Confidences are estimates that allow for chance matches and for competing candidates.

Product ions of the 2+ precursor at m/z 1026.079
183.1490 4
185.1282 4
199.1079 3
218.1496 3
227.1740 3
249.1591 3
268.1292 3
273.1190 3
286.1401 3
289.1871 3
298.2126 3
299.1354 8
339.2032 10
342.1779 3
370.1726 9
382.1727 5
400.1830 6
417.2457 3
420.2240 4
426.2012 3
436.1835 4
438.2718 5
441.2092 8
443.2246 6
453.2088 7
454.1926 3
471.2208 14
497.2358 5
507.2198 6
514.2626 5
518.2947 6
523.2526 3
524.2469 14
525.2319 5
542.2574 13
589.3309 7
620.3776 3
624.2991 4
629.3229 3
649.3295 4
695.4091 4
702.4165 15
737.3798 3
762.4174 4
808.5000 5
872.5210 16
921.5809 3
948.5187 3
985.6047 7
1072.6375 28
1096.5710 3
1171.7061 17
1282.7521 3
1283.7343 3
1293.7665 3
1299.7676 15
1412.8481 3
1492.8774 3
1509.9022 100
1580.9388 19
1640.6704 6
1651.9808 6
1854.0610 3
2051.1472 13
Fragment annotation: int(LA) at 185.1282; b_2 at 199.1079; y_2 at 218.1496; int(IL) at 227.1740; b_3-H2O at 268.1292; int(SNA) at 273.1190; b_3 at 286.1401; y_3 at 289.1871; int(ILA) at 298.2126; int(PSN) at 299.1354; int(PIQ) at 339.2032; int(PSNA) at 370.1726; b_4-H2O at 382.1727; b_4 at 400.1830; y_4 at 417.2457; int(PIQV) at 438.2718; int(PSNAA) at 441.2092; a_5 at 443.2246; b_5-H2O at 453.2088; b_5-NH3 at 454.1926; b_5 at 471.2208; a_6 at 514.2626; y_5 at 518.2947; b_6-H2O at 524.2469; b_6-NH3 at 525.2319; b_6 at 542.2574; y_6 at 589.3309; y_7 at 702.4165; y_9 at 872.5210; y_10 at 985.6047; y_11 at 1072.6375; y_12 at 1171.7061; y_13 at 1299.7676; y_14 at 1412.8481; y_15-NH3 at 1492.8774; y_15 at 1509.9022; y_16 at 1580.9388; y_17 at 1651.9808; precursor at 2051.1472
Suggested sequence: TPSNAAPIQVSLGILATQAAK - secure, 99%
PTMs: none
Share of listed intensity explained: 82%
Organism: Saccharomyces cerevisiae

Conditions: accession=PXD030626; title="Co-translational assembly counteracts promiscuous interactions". The material is from Saccharomyces cerevisiae. Sample details: material: affinity pull-down eluate. Digestion protease: trypsin. Instrument: Orbitrap Fusion Lumos. The peak lists were processed by MaxQuant, which moves fragments of known charge to their 1+ m/z.